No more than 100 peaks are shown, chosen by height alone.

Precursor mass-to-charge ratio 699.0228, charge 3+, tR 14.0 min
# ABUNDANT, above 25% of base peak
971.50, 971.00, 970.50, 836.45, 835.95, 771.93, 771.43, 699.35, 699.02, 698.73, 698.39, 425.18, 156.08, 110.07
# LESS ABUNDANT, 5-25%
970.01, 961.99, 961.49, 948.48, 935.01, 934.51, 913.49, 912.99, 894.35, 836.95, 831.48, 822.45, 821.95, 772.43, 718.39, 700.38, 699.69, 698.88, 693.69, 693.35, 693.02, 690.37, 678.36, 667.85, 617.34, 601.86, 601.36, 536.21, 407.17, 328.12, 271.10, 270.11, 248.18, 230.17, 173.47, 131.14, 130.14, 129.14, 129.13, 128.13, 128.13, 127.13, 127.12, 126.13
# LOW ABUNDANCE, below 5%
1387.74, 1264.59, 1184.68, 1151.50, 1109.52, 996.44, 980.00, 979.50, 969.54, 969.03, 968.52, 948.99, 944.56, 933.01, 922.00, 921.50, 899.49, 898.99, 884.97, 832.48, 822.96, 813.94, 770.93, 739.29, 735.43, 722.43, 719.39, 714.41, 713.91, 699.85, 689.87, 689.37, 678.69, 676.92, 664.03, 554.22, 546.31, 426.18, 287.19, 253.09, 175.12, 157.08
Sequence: [+229.1629]-GTGTATILTRPQDEPGDH
Confidence in the match: near certain
Formula: C85[13C]4H144N25[15N]O32
Mass error: -3.8 ppm
Matched intensity: 79%
Cleavages seen: 13 of 17
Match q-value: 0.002
Taxon: Chaetomium thermophilum
Annotated peaks: H immonium 110.07, tag reporter 126.13, tag reporter 127.12, tag reporter 127.13, tag reporter 128.13, tag reporter 128.13, tag reporter 129.13, tag reporter 129.14, tag reporter 130.14, tag reporter 131.14, y1 156.08, y1+i 157.08, intact tag 230.17, y2-H2O 253.09, int. PGD 270.11, y2 271.10, b1 287.19, y3 328.12, y4-H2O 407.17, y4 425.18, y4+i 426.18, y5-H2O 536.21, b4 546.31, y5 554.22, b10^2 601.36, b10^2+i 601.86, b5 617.34, precursor-H2O^3 693.02, precursor-H2O^3+i 693.35, precursor-H2O^3+2i 693.69, precursor^3 699.02, precursor^3+i 699.35, precursor^3+2i 699.69, b12^2 713.91, b12^2+i 714.41, b6 718.39, b6+i 719.39, b13^2 771.43, b13^2+i 771.93, b13^2+2i 772.43, b7 831.48, b7+i 832.48, b14^2 835.95, b14^2+i 836.45, b14^2+2i 836.95, y8 894.35, b16^2 912.99, b16^2+i 913.49, b8 944.56, b17-H2O^2 961.49, b17-H2O^2+i 961.99, b17^2 970.50, b17^2+i 971.00, b17^2+2i 971.50, y10 1151.50, b10-NH3 1184.68, y11 1264.59

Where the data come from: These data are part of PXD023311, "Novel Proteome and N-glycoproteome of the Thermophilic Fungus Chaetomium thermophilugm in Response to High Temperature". The sample analysed here came from Thermochaetoides thermophila. The proteins were cleaved with trypsin. Which instrument and fragmentation? Q Exactive Plus and HCD.